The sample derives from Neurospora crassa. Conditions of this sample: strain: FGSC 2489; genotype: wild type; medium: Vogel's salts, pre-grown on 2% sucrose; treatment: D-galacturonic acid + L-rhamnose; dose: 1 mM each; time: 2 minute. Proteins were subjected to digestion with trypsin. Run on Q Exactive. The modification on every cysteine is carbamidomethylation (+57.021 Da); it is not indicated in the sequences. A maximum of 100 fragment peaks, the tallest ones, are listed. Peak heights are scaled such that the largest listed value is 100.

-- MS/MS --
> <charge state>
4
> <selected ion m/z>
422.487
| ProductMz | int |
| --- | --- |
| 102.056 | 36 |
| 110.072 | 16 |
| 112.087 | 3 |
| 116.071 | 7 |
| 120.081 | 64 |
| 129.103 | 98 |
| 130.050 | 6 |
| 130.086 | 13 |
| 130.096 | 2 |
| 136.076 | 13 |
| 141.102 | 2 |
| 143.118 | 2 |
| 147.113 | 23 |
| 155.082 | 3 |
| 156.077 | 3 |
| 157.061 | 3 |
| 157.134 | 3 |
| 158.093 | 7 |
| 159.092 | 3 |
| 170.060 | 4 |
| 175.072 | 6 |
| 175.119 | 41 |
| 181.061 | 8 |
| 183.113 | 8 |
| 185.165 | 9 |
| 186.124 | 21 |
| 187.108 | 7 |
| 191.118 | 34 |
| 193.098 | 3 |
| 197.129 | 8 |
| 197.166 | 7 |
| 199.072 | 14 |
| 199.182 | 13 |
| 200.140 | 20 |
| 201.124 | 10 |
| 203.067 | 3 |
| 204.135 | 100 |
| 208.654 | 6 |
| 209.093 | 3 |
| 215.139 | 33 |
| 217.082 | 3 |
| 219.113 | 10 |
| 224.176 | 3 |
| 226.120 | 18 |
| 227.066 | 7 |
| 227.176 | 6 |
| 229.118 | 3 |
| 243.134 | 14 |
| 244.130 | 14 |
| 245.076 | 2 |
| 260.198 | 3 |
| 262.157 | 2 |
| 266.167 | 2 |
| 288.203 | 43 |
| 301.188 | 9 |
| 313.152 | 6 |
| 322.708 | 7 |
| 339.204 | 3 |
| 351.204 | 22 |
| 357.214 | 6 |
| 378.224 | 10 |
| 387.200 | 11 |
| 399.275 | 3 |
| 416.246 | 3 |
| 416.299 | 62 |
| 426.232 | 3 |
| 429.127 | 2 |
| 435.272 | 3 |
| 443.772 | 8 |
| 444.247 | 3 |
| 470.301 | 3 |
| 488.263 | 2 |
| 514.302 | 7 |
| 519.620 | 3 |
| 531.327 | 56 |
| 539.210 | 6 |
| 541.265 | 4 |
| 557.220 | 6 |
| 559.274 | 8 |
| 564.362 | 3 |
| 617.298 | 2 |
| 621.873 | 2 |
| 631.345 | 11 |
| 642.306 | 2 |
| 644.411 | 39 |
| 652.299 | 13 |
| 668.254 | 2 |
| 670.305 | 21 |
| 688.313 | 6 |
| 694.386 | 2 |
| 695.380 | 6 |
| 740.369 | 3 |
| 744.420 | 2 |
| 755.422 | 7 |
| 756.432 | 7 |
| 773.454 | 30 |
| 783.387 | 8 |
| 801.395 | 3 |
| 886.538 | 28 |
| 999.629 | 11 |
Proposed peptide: LEDSDKLLELDKIR, 99%
Calculated mass: 1685.9200 Da
Species: Neurospora crassa
Observed mass: 1685.919 Da
Order not shown by the fragments: L1-E2, D3-S4
Assigned peaks:
m/z 102.056: imm(E)
m/z 112.087: imm(R-NH3)
m/z 158.093: y1-NH3
m/z 175.119: y1
m/z 200.140: y3-NH3++
m/z 208.654: y3++
m/z 215.139: a2
m/z 243.134: b2
m/z 266.167: y4++
m/z 288.203: y2
m/z 322.708: y5++
m/z 357.214: DKL internal
m/z 378.224: y6-H2O++
m/z 399.275: y3-NH3
m/z 416.299: y3
m/z 443.772: y7++
m/z 444.247: SDKL internal
m/z 470.301: DKLL internal
m/z 514.302: y4-NH3
m/z 531.327: y4
m/z 564.362: y9++
m/z 621.873: y10++
m/z 644.411: y5
m/z 670.305: b6-H2O
m/z 688.313: b6
m/z 756.432: y6-NH3
m/z 773.454: y6
m/z 783.387: b7-H2O
m/z 801.395: b7
m/z 886.538: y7
m/z 999.629: y8